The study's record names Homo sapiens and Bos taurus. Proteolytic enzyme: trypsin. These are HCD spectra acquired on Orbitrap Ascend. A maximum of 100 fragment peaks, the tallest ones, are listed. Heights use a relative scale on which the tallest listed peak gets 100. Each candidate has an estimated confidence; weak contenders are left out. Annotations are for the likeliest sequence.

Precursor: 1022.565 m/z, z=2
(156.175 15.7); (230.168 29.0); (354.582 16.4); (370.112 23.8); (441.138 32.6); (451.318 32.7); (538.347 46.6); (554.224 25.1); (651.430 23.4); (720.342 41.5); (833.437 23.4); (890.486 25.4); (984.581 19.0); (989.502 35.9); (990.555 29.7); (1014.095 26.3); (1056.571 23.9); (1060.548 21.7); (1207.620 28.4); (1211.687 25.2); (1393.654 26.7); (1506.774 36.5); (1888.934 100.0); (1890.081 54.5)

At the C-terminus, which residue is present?
Residue: lysine (K).

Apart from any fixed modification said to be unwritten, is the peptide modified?
Yes. Modification(s): a TMTpro tag on the N-terminus and a TMTpro tag on K13.

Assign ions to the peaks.
451.318 -> y1 +K[TMTpro]; 538.347 -> y2 +S; 651.430 -> y3 +I; 984.581 -> y5 +FW; 1211.687 -> y8 +GVA; 720.342 -> b4; 833.437 -> b5 +L; 989.502 -> b7 +GV; 1060.548 -> b8 +A; 1207.620 -> b9 +F; 1506.774 -> b11 +WI

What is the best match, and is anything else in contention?
[TMTpro]-NGEDLGVAFWISK[TMTpro]
ID confidence: 0.99

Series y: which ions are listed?
y1, y2, y3, y5 and y8.

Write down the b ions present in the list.
b4, b5, b7, b8, b9 and b11.

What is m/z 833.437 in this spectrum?
m/z 833.437 corresponds to b5, i.e. the first 5 residues (NGEDL), charge 1+.

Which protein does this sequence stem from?
Heterogeneous nuclear ribonucleoprotein U-like protein 2 (HNRNPUL2, Q1KMD3, Homo sapiens), residues 379 to 391.